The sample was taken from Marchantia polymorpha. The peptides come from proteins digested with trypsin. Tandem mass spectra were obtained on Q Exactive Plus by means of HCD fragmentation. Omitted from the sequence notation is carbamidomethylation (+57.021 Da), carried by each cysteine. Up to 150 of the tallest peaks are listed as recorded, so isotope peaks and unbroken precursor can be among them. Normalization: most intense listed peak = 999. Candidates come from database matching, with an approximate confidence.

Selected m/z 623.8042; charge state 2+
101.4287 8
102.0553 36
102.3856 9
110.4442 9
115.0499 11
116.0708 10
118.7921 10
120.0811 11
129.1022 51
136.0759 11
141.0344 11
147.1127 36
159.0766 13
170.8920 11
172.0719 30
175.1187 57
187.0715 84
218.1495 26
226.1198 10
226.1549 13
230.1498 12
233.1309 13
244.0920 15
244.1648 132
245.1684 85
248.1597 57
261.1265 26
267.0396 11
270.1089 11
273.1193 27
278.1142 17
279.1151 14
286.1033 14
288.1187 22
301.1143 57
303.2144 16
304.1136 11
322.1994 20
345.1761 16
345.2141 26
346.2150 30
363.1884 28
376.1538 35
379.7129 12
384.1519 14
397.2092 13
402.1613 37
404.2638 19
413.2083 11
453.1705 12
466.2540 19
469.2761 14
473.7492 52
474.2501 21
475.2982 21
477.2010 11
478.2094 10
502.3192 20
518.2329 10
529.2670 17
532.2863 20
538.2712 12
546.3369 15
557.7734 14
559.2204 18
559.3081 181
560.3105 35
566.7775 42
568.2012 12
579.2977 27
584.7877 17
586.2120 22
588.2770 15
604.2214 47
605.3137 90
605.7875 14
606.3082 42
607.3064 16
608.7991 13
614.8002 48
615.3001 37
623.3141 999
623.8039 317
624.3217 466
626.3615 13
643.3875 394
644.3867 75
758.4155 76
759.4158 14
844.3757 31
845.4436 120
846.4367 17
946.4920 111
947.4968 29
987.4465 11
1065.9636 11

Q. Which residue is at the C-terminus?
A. Arginine, written R.

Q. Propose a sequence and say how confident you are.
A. GGGETSDPAATKR
Chance of being right: 99%

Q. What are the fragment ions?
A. [(102.0553, "immonium E"), (115.0499, "b2"), (159.0766, "int. GE-28"), (172.0719, "b3"), (175.1187, "y1"), (187.0715, "int. GE"), (230.1498, "int. TK"), (244.0920, "int. GGE"), (270.1089, "int. GET-18"), (273.1193, "a4"), (286.1033, "int. TSD-18"), (288.1187, "int. GET"), (301.1143, "b4"), (303.2144, "y2"), (304.1136, "int. TSD"), (322.1994, "y6(2+)"), (379.7129, "y7(2+)"), (384.1519, "b5-18"), (402.1613, "b5"), (404.2638, "y3"), (469.2761, "int. PAATK"), (473.7492, "y9(2+)"), (474.2501, "y9(2+)+i"), (475.2982, "y4"), (529.2670, "y10-18(2+)"), (538.2712, "y10(2+)"), (546.3369, "y5"), (557.7734, "y11-18(2+)"), (566.7775, "y11(2+)"), (586.2120, "b7-18"), (604.2214, "b7"), (614.8002, "p-18(2+)"), (615.3001, "p-18(2+)+i"), (623.8039, "p(2+)"), (626.3615, "y6-17"), (643.3875, "y6"), (644.3867, "y6+i"), (758.4155, "y7"), (759.4158, "y7+i"), (845.4436, "y8"), (946.4920, "y9"), (947.4968, "y9+i")]

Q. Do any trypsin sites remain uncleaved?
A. The enzyme failed to cut after K12, giving a count of 1.

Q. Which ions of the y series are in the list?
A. y1, y2, y3, y4, y5, y6, y7, y8, y9, y10 and y11.